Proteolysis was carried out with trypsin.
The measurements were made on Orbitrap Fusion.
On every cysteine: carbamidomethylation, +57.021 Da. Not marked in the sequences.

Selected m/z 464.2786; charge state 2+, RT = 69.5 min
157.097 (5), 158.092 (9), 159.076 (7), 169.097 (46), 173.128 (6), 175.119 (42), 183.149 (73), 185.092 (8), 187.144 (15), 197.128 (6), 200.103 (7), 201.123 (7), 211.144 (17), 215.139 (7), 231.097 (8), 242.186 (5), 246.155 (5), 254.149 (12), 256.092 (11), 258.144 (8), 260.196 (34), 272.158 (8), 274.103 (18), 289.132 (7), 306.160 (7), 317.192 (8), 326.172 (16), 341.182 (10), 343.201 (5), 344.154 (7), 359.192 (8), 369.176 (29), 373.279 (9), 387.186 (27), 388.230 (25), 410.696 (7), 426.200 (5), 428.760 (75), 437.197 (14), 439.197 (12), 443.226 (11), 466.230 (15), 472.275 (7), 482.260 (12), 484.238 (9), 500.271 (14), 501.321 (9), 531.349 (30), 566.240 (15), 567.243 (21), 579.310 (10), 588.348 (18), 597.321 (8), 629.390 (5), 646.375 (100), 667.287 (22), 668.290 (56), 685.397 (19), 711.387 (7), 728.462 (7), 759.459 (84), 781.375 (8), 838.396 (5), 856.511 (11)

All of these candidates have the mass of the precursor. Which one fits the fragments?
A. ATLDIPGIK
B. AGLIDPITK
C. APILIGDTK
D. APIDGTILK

Option D. The b and y ions that match come to 3 for A, 2 for B, 5 for C and 8 for D.

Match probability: 99%
Fragment matches:
260.196	y2
373.279	y3
531.349	y5
646.375	y6
759.459	y7
856.511	y8
428.760	y8++
169.097	b2
242.186	y2-H2O
254.149	internal GTI-H2O
256.092	internal DGT-H2O
272.158	internal GTI
274.103	internal DGT
326.172	internal PID
387.186	internal IDGT
484.238	internal PIDGT
597.321	internal PIDGTI
Looks chimeric with: SGLTEMMR/2 at m/z 462.72, with y1 175.119, b3 258.144, y2 306.160, b4 359.192, y3 437.197, y4 566.240, y5 667.287